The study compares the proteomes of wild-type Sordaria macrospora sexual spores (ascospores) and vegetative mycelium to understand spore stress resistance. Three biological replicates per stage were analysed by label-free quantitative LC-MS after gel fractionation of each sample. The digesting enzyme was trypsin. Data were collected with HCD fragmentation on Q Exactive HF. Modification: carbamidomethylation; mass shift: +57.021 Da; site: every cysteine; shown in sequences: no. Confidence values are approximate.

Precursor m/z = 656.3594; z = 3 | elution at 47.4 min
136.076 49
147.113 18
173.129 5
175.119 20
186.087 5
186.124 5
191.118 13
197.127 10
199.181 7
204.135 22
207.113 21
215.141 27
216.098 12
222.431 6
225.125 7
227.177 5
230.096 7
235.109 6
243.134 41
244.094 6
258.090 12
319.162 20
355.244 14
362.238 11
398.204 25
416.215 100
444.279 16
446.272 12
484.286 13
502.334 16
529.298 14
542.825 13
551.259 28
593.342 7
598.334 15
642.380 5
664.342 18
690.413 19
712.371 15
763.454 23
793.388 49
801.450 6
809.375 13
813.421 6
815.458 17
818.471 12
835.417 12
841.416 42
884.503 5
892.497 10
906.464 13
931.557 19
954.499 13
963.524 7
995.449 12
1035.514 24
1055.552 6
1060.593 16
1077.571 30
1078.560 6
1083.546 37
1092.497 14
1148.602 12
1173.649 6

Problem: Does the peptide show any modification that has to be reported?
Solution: Yes. Reportable: deamidation on N15.

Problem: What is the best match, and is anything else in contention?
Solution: RVVENNELELEIIPN[Deamidated]GK (confidence 99%)

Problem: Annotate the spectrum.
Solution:
147.113,y1
186.124,y2-H2O
204.135,y2
319.162,y3
355.244,b3
398.204,y4-H2O
416.215,y4
484.286,b4
529.298,y5
598.334,b5
642.380,y6
712.371,b6
813.421,a7
841.416,b7
884.503,y8
954.499,b8
1055.552,a9
1083.546,b9

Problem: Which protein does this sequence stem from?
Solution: UTP--glucose-1-phosphate uridylyltransferase (SMACR_04810, A0A8S8ZWD4), residues 350 to 366.